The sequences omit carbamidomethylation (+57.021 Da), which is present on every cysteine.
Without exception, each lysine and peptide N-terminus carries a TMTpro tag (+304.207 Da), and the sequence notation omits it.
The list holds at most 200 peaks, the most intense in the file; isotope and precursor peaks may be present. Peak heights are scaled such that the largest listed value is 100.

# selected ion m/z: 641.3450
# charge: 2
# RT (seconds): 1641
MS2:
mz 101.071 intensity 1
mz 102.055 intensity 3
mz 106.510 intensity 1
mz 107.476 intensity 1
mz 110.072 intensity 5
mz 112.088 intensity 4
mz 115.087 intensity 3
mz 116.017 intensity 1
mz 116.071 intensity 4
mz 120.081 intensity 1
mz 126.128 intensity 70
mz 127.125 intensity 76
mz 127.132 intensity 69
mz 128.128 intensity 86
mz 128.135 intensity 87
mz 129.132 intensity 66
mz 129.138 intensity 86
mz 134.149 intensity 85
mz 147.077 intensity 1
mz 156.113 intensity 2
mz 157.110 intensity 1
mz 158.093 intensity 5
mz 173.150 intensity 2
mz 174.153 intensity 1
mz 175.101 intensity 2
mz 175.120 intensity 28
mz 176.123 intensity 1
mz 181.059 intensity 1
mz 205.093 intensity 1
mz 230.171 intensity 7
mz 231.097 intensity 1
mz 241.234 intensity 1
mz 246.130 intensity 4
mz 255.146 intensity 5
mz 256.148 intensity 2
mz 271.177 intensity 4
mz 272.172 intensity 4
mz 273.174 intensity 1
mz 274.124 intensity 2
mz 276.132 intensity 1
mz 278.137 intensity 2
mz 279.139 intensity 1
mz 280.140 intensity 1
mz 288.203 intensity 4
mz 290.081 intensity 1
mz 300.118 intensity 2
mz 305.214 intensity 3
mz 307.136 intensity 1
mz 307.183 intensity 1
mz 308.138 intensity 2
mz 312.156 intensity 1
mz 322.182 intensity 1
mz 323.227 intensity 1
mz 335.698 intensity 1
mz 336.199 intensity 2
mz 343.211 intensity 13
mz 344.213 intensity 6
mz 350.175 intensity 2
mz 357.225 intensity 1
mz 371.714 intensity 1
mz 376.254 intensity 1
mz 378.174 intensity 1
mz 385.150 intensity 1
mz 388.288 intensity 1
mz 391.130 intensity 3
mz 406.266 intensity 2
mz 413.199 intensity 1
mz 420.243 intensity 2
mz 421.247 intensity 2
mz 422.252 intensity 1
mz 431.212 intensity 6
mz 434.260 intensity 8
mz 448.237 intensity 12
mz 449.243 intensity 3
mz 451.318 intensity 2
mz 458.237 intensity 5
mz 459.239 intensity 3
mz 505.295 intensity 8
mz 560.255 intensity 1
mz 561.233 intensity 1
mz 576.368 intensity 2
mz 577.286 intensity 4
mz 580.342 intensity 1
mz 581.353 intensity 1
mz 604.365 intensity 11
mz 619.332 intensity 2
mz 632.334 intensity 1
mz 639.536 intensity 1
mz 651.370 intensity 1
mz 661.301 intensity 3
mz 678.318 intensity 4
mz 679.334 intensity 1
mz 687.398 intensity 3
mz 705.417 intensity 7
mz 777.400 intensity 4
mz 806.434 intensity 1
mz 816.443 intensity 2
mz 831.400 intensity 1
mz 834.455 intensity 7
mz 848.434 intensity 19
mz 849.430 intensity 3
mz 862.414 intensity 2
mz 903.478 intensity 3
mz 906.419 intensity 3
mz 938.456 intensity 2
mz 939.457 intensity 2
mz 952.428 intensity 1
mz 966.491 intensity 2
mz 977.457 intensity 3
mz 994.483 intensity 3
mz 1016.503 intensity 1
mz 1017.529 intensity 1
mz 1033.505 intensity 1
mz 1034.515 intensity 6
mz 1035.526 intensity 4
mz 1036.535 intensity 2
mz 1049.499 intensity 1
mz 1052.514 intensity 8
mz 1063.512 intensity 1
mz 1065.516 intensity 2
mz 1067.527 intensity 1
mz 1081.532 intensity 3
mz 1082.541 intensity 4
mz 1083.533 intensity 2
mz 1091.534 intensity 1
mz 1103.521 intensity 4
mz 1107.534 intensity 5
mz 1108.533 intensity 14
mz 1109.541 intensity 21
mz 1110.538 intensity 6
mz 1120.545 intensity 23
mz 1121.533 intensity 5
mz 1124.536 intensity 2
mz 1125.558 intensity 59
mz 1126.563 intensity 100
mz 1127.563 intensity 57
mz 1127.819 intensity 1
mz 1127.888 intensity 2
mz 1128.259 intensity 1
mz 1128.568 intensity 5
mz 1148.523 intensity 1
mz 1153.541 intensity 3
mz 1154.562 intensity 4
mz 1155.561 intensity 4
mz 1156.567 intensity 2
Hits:
1. EAVTECLR	99%
Precursor error: +2.7 ppm | Share of listed intensity explained: 62% | Backbone bonds with an ion: 7 of 7 | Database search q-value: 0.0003 | Observed mass: 1280.675 Da | Residues whose order the peaks leave open: none
Identified fragments: imm(E) = 102.055, imm(R-NH3) = 112.088, tag reporter = 126.128, tag reporter = 127.125, tag reporter = 127.132, tag reporter = 128.128, tag reporter = 128.135, tag reporter = 129.132, tag reporter = 129.138, tag reporter = 134.149, y1-H2O = 157.110, y1-NH3 = 158.093, y1 = 175.120, y1 iso1 = 176.123, y2-NH3 = 271.177, y4-H2O^2 = 280.140, y2 = 288.203, cleaved tag = 305.214, internal TEC = 391.130, a1 = 406.266, y3-NH3 = 431.212, b1 = 434.260, y3 = 448.237, y3 iso1 = 449.243, b2 = 505.295, y4-NH3 = 560.255, a3 = 576.368, y4 = 577.286, b3 = 604.365, precursor-H2O^2 = 632.334, y5-NH3 = 661.301, y5 = 678.318, b4-H2O = 687.398, b4 = 705.417, y6 = 777.400, b5-H2O = 816.443, y7-NH3 = 831.400, b5 = 834.455, y7 = 848.434, y7 iso1 = 849.430, a6 = 966.491, b6 = 994.483

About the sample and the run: organism=Mus musculus. Sample conditions: material: medial prefrontal cortex. Enzyme used for proteolysis: trypsin. Analysis was carried out on Orbitrap Fusion Lumos.